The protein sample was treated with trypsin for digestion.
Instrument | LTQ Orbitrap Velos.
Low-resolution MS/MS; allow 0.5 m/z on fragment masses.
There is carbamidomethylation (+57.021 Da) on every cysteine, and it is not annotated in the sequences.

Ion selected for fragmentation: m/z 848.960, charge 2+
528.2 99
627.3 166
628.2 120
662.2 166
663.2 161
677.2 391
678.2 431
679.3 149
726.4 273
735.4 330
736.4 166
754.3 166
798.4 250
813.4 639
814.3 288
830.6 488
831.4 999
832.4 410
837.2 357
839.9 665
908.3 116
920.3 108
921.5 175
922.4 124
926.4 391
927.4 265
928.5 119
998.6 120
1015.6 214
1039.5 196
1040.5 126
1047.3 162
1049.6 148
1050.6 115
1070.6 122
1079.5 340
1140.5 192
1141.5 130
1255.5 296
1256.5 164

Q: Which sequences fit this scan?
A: LNTIDTLLSVVEDHK, very high, 99%

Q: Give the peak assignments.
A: 528.2 (y4), 627.3 (y5), 813.4 (y7), 926.4 (y8), 1039.5 (y9), 1140.5 (y10), 1255.5 (y11), 735.4 (y13(2+)), 1070.6 (b10), 908.3 (y8-H2O), 754.3 (b7-NH3), 726.4 (y6 or y13-H2O(2+)), 839.9 (precursor-H2O(2+)), 814.3 (y7 13C), 927.4 (y8 13C), 1040.5 (y9 13C), 1141.5 (y10 13C), 1256.5 (y11 13C)

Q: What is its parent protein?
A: Importin-7 (IPO7, O95373), residues 612 to 626.

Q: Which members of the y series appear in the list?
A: y4, y5, y7, y8, y9, y10, y11 and y13.

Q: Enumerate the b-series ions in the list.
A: b10.